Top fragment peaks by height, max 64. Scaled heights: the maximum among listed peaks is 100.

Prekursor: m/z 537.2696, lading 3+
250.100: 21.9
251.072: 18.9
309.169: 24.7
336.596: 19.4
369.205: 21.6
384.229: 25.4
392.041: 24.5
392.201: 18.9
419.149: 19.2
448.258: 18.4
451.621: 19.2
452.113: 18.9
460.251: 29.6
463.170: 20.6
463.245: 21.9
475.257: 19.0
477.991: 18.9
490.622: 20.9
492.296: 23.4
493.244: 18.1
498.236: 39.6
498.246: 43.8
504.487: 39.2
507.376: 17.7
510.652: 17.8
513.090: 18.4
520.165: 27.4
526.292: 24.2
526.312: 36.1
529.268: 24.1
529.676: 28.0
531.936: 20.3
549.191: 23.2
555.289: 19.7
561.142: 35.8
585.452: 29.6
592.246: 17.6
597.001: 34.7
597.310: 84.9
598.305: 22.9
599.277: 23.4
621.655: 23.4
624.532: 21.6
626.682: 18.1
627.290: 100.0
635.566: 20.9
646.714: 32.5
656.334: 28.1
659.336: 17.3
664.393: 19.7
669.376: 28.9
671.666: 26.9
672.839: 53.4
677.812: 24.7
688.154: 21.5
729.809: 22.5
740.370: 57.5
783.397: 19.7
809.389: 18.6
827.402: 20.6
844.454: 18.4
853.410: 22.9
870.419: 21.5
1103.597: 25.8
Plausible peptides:
* HQPTYLSWVEGRH [99%]
PTMs: none | Formula: C73H104N22O20 | Monoisotopic mass: 1608.7797 Da | Mass error: +4.5 ppm | Intensity explained: 32% | Bonds covered: 7 of 12 | Organism: Mus musculus | Residues whose order the peaks leave open: H1-Q2, P3-Y5, G11-H13
Labelled peaks:
369.21,y3
392.20,y6^2
475.26,internal PTYL
498.24,b8-18^2
498.25,y4
597.31,y5
627.29,b5
672.84,y11^2
740.37,b6
783.40,y6
809.39,b7-18
827.40,b7
853.41,y7-17
870.42,y7

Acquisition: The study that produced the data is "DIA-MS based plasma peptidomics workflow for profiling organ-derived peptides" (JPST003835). Source species: Mus musculus. The sample: material: liver; extract: endogenous peptide extract. No digest: the peptides were measured without adding a protease. MS instrument: timsTOF HT.